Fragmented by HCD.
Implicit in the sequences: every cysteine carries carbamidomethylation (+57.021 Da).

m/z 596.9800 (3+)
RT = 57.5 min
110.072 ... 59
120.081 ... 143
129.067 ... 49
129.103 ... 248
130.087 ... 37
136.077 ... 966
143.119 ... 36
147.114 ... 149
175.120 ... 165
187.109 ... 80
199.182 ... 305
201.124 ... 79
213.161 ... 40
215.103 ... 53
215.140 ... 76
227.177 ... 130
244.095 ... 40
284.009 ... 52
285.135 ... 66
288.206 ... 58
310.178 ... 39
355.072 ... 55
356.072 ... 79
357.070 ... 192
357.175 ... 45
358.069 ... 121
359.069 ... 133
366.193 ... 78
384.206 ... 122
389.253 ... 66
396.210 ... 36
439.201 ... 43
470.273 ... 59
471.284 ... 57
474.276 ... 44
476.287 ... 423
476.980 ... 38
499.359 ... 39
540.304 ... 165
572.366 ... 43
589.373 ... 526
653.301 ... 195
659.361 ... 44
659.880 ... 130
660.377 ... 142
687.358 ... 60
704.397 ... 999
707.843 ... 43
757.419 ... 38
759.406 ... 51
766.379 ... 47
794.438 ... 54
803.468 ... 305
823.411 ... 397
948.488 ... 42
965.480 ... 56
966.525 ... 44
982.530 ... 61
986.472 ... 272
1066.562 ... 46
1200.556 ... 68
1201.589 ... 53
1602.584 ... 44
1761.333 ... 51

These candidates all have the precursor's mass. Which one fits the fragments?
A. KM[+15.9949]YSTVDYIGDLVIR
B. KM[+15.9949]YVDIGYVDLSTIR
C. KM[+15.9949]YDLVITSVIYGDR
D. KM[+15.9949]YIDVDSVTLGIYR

Answer: B

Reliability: 99%
Matched peaks:
immonium Y	136.077
y1	175.120
internal-VD-CO	187.109
internal-LS	201.124
internal-VD	215.103
internal-TI	215.140
y2	288.206
y3	389.253
b3	439.201
b4-CH4SO	474.276
y4	476.287
y5	589.373
b5	653.301
y6-NH3	687.358
y6	704.397
b7-CH4SO	759.406
b6	766.379
y7	803.468
b7	823.411
y8	966.525
b8	986.472
b10	1200.556